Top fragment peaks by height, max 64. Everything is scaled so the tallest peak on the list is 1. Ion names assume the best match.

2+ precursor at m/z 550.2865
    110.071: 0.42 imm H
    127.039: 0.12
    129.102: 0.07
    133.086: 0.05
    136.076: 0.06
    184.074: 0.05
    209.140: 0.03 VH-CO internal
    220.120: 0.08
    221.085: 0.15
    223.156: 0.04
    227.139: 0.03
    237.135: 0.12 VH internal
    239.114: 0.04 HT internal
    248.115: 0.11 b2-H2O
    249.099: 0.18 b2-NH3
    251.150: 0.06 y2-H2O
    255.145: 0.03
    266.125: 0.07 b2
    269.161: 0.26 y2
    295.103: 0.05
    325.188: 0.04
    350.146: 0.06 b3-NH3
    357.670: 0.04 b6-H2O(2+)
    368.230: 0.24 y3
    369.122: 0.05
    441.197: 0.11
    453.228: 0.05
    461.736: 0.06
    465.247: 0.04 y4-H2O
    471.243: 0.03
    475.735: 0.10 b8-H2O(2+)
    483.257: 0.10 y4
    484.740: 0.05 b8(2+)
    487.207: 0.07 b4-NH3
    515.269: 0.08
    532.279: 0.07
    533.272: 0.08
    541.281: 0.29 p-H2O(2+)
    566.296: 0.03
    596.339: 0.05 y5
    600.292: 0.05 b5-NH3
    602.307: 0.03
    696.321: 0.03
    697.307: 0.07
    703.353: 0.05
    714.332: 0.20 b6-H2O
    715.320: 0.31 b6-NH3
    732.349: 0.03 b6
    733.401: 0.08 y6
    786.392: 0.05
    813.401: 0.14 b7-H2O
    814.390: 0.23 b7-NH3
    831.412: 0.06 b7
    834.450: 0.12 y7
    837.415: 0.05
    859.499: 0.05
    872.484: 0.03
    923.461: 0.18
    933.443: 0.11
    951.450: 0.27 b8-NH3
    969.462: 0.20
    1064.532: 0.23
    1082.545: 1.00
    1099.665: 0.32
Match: QHTHIDVHI
Confidence in the match: 99%
Not ruled out: none found
Modifications: none
Formula: C48H74N16O14
Monoisotopic mass: 1098.5570 Da
Precursor mass error: +1.3 ppm
Matched intensity: 51%
Bonds covered: 7 of 8
Protein match: Transmembrane protein 176A (TMEM176A, Q96HP8)
Protein positions: 15-23
Taxon: Homo sapiens
Precursor neutral mass: 1098.558 Da

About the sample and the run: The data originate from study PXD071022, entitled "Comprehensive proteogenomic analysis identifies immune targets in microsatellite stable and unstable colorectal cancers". The analysed material came from Homo sapiens. Experimental condition: material: primary tumor tissue (colon); clinical group: colorectal adenocarcinoma; extract: HLA class I peptides (W6/32 immunoprecipitation). No digest: the peptides were measured without adding a protease. Instrument of acquisition: Orbitrap Ascend.